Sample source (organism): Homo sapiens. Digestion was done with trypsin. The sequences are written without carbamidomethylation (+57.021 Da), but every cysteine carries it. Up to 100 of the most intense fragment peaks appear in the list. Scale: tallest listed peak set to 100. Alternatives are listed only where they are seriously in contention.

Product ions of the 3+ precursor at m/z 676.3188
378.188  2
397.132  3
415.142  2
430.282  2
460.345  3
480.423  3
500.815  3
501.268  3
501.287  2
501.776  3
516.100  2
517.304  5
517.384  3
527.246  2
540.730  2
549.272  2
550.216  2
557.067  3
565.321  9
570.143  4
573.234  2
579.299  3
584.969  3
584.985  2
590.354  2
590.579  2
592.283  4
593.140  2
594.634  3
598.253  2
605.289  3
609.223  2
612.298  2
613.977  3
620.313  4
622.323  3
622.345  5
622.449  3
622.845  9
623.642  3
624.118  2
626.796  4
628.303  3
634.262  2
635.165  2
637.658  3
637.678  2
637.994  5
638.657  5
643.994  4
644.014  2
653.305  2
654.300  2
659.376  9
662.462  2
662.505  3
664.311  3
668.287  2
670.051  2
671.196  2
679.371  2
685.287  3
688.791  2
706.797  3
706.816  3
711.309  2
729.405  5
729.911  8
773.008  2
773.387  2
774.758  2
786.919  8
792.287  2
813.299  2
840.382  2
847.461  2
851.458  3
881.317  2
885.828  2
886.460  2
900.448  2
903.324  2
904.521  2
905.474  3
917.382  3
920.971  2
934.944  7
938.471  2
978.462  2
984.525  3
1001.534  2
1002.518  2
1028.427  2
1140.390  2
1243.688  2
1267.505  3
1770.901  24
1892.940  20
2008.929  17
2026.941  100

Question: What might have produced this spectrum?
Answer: ASS[Phospho]EDTLNKPGSTAASGVVR (fairly confident) or AS[Phospho]SEDTLNKPGSTAASGVVR (doubtful)
These differ only in where the modification sits.

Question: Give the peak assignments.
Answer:
mz,ion
430.282,y4
501.268,y11++
517.304,y5
565.321,y12++
570.143,b5
622.345,y13++
634.262,b12++
659.376,y7
671.196,b6
711.309,b14-H2O++
729.405,y15++
729.911,y15++ isotope
786.919,y16++
847.461,y9
851.458,y17++
886.460,y10-H2O
934.944,y18++
978.462,y19++
984.525,y11-NH3
1001.534,y11
1243.688,y13
1267.505,b12
1770.901,y18-H3PO4
2026.941,precursor

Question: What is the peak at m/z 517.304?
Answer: The peak at m/z 517.304 is assigned to y5, which represents the last 5 residues (SGVVR), charge 1+.

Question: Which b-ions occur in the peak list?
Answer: b5, b6 and b12.

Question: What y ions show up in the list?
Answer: y4, y5, y7, y9, y11, y12, y13, y15, y16, y17, y18 and y19.